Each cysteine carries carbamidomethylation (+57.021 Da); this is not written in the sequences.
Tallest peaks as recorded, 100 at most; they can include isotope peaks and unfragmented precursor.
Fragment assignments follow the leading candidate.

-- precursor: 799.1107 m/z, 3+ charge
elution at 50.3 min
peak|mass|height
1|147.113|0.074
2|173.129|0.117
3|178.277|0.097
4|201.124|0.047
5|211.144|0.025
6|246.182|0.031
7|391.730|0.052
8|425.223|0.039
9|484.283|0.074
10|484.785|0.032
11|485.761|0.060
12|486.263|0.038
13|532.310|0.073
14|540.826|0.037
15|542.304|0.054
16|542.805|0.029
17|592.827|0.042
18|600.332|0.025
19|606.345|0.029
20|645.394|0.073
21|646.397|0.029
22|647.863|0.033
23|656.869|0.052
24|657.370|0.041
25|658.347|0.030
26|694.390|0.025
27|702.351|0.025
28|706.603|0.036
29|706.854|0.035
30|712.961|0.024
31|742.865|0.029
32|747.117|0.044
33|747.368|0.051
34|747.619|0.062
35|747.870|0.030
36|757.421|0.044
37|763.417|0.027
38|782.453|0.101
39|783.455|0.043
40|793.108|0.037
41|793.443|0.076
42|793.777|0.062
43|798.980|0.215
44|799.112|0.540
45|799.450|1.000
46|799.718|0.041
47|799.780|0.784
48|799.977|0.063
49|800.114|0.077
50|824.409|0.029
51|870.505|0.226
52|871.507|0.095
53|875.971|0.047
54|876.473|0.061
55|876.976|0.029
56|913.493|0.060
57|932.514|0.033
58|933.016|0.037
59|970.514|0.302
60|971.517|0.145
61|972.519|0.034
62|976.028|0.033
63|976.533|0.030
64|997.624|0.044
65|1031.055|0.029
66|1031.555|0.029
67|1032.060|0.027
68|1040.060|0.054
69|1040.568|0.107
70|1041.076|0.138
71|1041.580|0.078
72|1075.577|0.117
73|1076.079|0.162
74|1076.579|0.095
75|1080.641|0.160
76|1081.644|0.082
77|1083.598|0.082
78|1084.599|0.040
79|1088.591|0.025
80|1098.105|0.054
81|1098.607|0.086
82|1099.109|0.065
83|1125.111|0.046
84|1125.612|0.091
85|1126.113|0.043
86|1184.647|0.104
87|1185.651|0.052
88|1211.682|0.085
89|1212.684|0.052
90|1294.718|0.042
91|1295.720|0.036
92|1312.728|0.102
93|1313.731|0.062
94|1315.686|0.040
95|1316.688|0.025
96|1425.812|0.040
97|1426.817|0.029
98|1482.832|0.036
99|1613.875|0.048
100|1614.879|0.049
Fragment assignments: y1 = 147.113, a2 = 173.129, b2 = 201.124, int. LP = 211.144, y2 = 246.182, y7^2 = 391.730, b9^2 = 484.283, b9^2 13C = 484.785, y9^2 = 485.761, y9^2 13C = 486.263, y5 = 532.310, b10^2 = 540.826, y10^2 = 542.304, y10^2 13C = 542.805, y11^2 = 592.827, b11^2 = 606.345, y6 = 645.394, y6 13C = 646.397, b12-H2O^2 = 647.863, b12^2 = 656.869, b12^2 13C = 657.370, y12^2 = 658.347, b7 = 757.421, y14^2 = 763.417, y7 = 782.453, y7 13C = 783.455, prec-H2O^3 = 793.108, prec-NH3^3 = 793.443, prec-NH3^3 13C = 793.777, prec^3 = 799.112, prec^3 13C = 799.450, prec^3 13C2 = 799.780, prec^3 13C3 = 800.114, b8 = 870.505, b8 13C = 871.507, b16^2 = 875.971, b16^2 13C = 876.473, b16^2 13C2 = 876.976, y8 = 913.493, b17^2 = 932.514, b17^2 13C = 933.016, y9 = 970.514, y9 13C = 971.517, y9 13C2 = 972.519, b18^2 = 976.028, b18^2 13C = 976.533, b19-H2O^2 = 1031.055, b19-H2O^2 13C = 1031.555, b19-H2O^2 13C2 = 1032.060, b19^2 = 1040.060, b19^2 13C = 1040.568, b19^2 13C2 = 1041.076, b19^2 13C3 = 1041.580, b20^2 = 1075.577, b20^2 13C = 1076.079, b20^2 13C2 = 1076.579, b10 = 1080.641, b10 13C = 1081.644, y10 = 1083.598, y10 13C = 1084.599, y20^2 = 1098.105, y20^2 13C = 1098.607, y20^2 13C2 = 1099.109, b21^2 = 1125.111, b21^2 13C = 1125.612, b21^2 13C2 = 1126.113, y11 = 1184.647, y11 13C = 1185.651, b11 = 1211.682, b11 13C = 1212.684, b12-H2O = 1294.718, b12-H2O 13C = 1295.720, b12 = 1312.728, b12 13C = 1313.731, y12 = 1315.686, y12 13C = 1316.688, b13 = 1425.812, b13 13C = 1426.817, b14 = 1482.832, b15 = 1613.875, b15 13C = 1614.879
Peptide call: SIAESRILPLMTIGMHLSQAVK, probability 0.99
PTMs: none | Chemical formula: C105H183N29O30S2 | Calculated mass: 2394.3127 Da | Error: -1.0 ppm | Matched intensity: 89% | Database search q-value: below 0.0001 | From protein: Bifunctional 3'-5' exonuclease/ATP-dependent helicase WRN (WRN, Q14191) | Protein's organism: Homo sapiens | Order not shown by the fragments: S1-I2, A3-I7

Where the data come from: The study covers Homo sapiens and Mus musculus. The sample: genotype: JMJD5 catalytically dead mutant. The peptides come from proteins digested with trypsin. Data were collected with HCD fragmentation on Orbitrap Fusion Lumos.